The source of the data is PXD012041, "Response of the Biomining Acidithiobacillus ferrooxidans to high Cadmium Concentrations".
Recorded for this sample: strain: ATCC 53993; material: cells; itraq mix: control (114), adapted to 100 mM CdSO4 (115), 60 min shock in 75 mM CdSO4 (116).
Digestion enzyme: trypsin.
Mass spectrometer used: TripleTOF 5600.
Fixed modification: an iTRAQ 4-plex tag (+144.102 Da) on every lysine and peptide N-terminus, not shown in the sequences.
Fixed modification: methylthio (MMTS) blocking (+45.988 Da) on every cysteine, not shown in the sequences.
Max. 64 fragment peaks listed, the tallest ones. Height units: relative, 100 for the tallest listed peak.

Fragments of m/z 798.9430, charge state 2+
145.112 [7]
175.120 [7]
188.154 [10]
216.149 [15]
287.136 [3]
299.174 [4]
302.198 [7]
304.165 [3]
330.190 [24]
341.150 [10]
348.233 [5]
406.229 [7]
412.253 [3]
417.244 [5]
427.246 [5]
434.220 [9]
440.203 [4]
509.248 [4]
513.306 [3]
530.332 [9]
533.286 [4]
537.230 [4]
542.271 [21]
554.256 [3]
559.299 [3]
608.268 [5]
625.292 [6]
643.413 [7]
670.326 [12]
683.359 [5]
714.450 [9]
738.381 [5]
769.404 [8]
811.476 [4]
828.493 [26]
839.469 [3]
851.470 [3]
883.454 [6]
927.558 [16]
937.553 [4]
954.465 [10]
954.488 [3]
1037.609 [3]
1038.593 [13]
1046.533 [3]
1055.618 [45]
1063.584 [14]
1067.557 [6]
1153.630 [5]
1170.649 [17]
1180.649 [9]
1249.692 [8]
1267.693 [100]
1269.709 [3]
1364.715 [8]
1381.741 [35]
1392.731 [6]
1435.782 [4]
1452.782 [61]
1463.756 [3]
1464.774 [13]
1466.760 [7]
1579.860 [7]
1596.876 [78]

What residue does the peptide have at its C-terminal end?
Arginine (R)

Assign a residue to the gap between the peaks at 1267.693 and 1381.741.
Here the gap is 114.048, a match for asparagine (N) with its residue mass of 114.043.

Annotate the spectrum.
175.120 -> y1 | 304.165 -> y2 | 417.244 -> y3 | 530.332 -> y4 | 643.413 -> y5 | 714.450 -> y6 | 828.493 -> y7 | 927.558 -> y8 | 1055.618 -> y9 | 1170.649 -> y10 | 1267.693 -> y11 | 1381.741 -> y12 | 216.149 -> b1 | 330.190 -> b2 | 427.246 -> b3 | 542.271 -> b4 | 670.326 -> b5 | 769.404 -> b6 | 883.454 -> b7 | 954.465 -> b8 | 1067.557 -> b9 | 1180.649 -> b10 | 287.136 -> y2-NH3 | 513.306 -> y4-NH3 | 811.476 -> y7-NH3 | 1037.609 -> y9-H2O | 1038.593 -> y9-NH3 | 1153.630 -> y10-NH3 | 1249.692 -> y11-H2O | 1364.715 -> y12-NH3 | 188.154 -> a1 | 302.198 -> a2 | 1596.876 -> precursor | 412.253 -> NAIL internal | 554.256 -> PDQVN internal | 625.292 -> PDQVNA internal

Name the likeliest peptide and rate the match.
1. ANPDQVNAILLER (firm, 99%)

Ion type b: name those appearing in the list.
b1, b2, b3, b4, b5, b6, b7, b8, b9 and b10.

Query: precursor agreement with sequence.
The calculated m/z is 798.9449, so the error is -2.4 ppm.